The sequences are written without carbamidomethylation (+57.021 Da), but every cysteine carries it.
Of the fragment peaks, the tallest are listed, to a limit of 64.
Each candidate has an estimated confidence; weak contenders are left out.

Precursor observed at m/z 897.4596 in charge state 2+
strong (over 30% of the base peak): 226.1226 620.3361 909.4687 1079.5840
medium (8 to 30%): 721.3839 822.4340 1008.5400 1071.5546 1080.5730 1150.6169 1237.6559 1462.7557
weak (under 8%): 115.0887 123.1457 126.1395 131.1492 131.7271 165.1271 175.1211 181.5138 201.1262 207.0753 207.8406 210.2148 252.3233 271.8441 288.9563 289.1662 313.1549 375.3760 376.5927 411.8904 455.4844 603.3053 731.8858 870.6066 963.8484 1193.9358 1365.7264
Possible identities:
#1 LSMPQSAAVSTTPPHNR	high
Mods: none; Error: +8.7 ppm; Bonds covered: 12 of 16; Organism: Homo sapiens; Precursor neutral mass: 1792.905 Da; Order not shown by the fragments: L1-S2, P4-Q5, P13-H15
Peak annotations:
175.1211	y1
201.1262	b2
226.1226	internal PQ
289.1662	y2
313.1549	internal PQS
603.3053	y5-NH3
620.3361	y5
721.3839	y6
731.8858	y14++
822.4340	y7
909.4687	y8
1008.5400	y9
1079.5840	y10
1150.6169	y11
1237.6559	y12
1462.7557	y14

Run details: The sample derives from Homo sapiens. Enzyme: trypsin. The technique used to fragment the peptides was HCD.